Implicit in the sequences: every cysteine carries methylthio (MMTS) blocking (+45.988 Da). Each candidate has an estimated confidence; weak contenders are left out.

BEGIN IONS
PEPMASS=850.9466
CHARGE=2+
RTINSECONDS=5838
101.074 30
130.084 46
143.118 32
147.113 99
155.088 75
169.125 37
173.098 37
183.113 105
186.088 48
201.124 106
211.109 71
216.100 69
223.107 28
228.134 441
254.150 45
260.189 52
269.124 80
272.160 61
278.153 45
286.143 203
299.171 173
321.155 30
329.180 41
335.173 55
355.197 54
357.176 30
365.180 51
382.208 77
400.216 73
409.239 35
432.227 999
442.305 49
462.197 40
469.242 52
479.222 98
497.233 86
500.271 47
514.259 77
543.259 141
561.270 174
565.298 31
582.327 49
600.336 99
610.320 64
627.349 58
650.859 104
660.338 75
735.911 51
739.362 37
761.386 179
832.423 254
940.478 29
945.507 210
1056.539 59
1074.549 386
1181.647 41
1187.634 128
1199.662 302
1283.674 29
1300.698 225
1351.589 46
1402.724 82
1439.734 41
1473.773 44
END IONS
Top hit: LNATNIELATVEPGMK, probability 99%
PTMs: none | Explained intensity: 69% | Neutral mass: 1699.879 Da
Ions assigned:
m/z 130.084: y1-NH3
m/z 147.113: y1
m/z 183.113: internal TV-H2O
m/z 186.088: internal NA
m/z 201.124: internal TV
m/z 211.109: b2-NH3
m/z 216.100: internal TN
m/z 228.134: b2
m/z 254.150: internal ATV-H2O
m/z 272.160: internal ATV
m/z 278.153: y2
m/z 299.171: b3
m/z 329.180: internal TNI
m/z 335.173: y3
m/z 357.176: internal NIE
m/z 382.208: b4-H2O
m/z 400.216: b4
m/z 432.227: y4
m/z 497.233: b5-NH3
m/z 514.259: b5
m/z 543.259: y5-H2O
m/z 561.270: y5
m/z 610.320: b6-NH3
m/z 627.349: b6
m/z 660.338: y6
m/z 739.362: b7-NH3
m/z 761.386: y7
m/z 832.423: y8
m/z 945.507: y9
m/z 1056.539: y10-H2O
m/z 1074.549: y10
m/z 1187.634: y11
m/z 1283.674: y12-H2O
m/z 1402.724: y13
m/z 1473.773: y14
Apparently also in the isolation window: DLGITPTVIRDEELK/2 at m/z 849.97, with b5 500.271, b11 1181.647, y10 1199.662, b13 1439.734

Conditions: Source organism: Gallus gallus. The sample: strain: specific-pathogen-free White Leghorn; material: spleen; time: 4 days post-infection. Enzyme used for proteolysis: trypsin. Acquisition was done on Q Exactive.